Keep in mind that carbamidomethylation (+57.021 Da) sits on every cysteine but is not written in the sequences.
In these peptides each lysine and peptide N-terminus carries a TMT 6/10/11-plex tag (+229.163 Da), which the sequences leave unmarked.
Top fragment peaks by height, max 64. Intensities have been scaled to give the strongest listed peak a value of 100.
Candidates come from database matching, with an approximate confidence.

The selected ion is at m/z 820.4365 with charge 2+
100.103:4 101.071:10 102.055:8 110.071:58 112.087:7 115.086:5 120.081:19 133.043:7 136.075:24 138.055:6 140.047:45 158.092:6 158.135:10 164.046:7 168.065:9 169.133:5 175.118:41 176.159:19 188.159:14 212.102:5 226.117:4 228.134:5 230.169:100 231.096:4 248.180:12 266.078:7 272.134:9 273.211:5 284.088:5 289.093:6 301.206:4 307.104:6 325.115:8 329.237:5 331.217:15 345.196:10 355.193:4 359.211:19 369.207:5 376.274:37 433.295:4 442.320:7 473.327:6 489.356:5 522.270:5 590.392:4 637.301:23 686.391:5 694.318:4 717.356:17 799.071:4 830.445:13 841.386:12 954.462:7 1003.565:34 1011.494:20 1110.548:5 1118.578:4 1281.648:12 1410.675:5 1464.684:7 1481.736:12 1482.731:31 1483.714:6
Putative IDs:
1. EYDGFLGVQINR (0.99)
Formula: C71[13C]4H115N18[15N]O22
Calculated monoisotopic mass: 1638.8569 Da
Precursor error: +1.0 ppm
Explained intensity: 47%
Source protein: Uncharacterized protein (NEMVEDRAFT_v1g188642, A7SDW7)
Position in protein: 346-357
Order not shown by the fragments: Q9-N11
Annotation: {"y1": 175.118, "y6": 686.391, "y9": 1003.565, "y10": 1118.578, "y11": 1281.648, "b1": 359.211, "b2": 522.270, "b3": 637.301, "b4": 694.318, "b5": 841.386, "b6": 954.462, "b7": 1011.494, "b8": 1110.548, "y1-17": 158.092, "y2-17": 272.134, "a1": 331.217, "immonium Q": 101.071, "immonium E": 102.055, "immonium R-17": 112.087, "immonium F": 120.081, "immonium Y": 136.075, "whole tag": 230.169}

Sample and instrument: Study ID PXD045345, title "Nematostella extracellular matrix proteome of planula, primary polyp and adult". The analysed material came from Nematostella vectensis. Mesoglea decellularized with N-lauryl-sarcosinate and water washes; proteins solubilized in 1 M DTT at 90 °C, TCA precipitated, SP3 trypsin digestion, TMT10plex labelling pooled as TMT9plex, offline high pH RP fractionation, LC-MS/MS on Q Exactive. Recorded for this sample: material: decellularized mesoglea (extracellular matrix). Proteins were cut into peptides with trypsin. The instrument in this experiment was Q Exactive.